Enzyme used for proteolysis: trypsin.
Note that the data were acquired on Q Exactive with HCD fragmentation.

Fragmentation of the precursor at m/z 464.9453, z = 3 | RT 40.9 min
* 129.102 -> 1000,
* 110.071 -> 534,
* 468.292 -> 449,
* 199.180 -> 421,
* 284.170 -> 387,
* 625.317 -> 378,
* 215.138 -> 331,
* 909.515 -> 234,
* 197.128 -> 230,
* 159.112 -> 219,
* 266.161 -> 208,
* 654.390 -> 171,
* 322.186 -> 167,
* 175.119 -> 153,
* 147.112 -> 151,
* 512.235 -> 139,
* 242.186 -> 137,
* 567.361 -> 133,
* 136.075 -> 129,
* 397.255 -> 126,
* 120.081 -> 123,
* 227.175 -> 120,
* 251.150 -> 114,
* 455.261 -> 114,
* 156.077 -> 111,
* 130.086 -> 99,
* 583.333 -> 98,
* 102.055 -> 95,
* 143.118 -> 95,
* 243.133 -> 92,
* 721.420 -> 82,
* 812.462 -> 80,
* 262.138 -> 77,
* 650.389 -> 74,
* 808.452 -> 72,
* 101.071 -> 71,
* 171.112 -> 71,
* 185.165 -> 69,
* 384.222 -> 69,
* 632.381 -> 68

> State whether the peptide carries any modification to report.
Modifications to report: none.

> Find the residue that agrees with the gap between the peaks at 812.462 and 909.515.
The gap is 97.053, which matches proline (P), residue mass 97.053.

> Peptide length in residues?
13 residues.

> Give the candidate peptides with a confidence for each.
ELLKPSASVALHK (high)

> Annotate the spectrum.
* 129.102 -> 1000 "y1-H2O",
* 110.071 -> 534 "immonium H",
* 468.292 -> 449 "y4",
* 199.180 -> 421 "internal-LL-CO",
* 284.170 -> 387 "y2",
* 625.317 -> 378 "n/a",
* 215.138 -> 331 "a2",
* 909.515 -> 234 "y9",
* 197.128 -> 230 "n/a",
* 159.112 -> 219 "n/a",
* 266.161 -> 208 "y2-H2O",
* 654.390 -> 171 "y6",
* 322.186 -> 167 "internal-ALH",
* 175.119 -> 153 "n/a",
* 147.112 -> 151 "y1",
* 512.235 -> 139 "n/a",
* 242.186 -> 137 "internal-LK",
* 567.361 -> 133 "y5",
* 136.075 -> 129 "n/a",
* 397.255 -> 126 "y3",
* 120.081 -> 123 "n/a",
* 227.175 -> 120 "internal-LL",
* 251.150 -> 114 "internal-LH",
* 455.261 -> 114 "y9++",
* 156.077 -> 111 "n/a",
* 130.086 -> 99 "y1-NH3",
* 583.333 -> 98 "n/a",
* 102.055 -> 95 "a1",
* 143.118 -> 95 "internal-VA-CO",
* 243.133 -> 92 "b2",
* 721.420 -> 82 "b7-H2O",
* 812.462 -> 80 "y8",
* 262.138 -> 77 "n/a",
* 650.389 -> 74 "b6-H2O",
* 808.452 -> 72 "b8-H2O",
* 101.071 -> 71 "n/a",
* 171.112 -> 71 "internal-VA",
* 185.165 -> 69 "n/a",
* 384.222 -> 69 "internal-KPSA",
* 632.381 -> 68 "n/a"

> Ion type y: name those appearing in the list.
y1, y2, y3, y4, y5, y6, y8 and y9.